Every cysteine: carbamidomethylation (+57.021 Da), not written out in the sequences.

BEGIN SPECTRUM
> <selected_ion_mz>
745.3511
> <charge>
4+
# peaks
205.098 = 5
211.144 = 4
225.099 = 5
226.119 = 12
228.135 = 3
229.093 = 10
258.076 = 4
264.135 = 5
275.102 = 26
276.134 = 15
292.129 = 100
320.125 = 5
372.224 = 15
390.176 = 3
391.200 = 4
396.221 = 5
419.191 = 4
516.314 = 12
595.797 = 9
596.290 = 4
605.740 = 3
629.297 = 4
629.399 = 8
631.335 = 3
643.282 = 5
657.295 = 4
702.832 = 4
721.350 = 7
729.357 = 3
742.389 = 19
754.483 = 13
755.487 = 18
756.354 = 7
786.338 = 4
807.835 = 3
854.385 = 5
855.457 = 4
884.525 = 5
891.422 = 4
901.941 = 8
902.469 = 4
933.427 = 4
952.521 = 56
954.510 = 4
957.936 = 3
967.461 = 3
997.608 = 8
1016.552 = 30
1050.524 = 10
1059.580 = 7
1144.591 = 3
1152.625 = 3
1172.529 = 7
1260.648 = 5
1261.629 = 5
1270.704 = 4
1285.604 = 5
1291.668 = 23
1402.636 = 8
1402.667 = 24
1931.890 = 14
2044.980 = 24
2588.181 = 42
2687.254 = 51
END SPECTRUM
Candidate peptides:
#1 YQVGFDSHLESEAIPDSLPIGQNAPQK, carrying a calcium ion in place of two protons (+37.947 Da) at an undetermined site | 40%
Measured neutral mass: 2977.375 Da
Assigned peaks:
- internal-GF, 205.098
- internal-IP, 211.144
- internal-SH, 225.099
- internal-PQ, 226.119
- internal-QV, 228.135
- a2, 264.135
- b2-17, 275.102
- b2, 292.129
- internal-GFD, 320.125
- y3, 372.224
- b3, 391.200
- internal-PIGQ, 396.221
- internal-VGFD, 419.191
- y7, 742.389
- y8, 855.457
- y17^2, 901.941
- y9, 952.521
- y18-17^2, 957.936
- y11, 1152.625
- y24-18^2, 1285.604
- y13, 1402.667
- y18, 1931.890
- y19, 2044.980
- y24, 2588.181
- y25, 2687.254

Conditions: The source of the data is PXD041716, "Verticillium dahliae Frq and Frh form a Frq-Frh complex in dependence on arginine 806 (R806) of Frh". Source species: Verticillium dahliae JR2. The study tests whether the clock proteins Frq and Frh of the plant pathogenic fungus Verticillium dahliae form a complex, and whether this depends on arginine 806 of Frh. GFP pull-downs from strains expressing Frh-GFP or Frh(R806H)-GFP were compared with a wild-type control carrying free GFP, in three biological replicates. The sample: strain: JR2; material: mycelium; medium: simulated xylem medium; time: 2 days; extract: GFP pull-down eluate. Peptides were produced with trypsin as the protease. Data were collected on Q Exactive HF. The peak lists were processed by MaxQuant, which moves fragments of known charge to their 1+ m/z.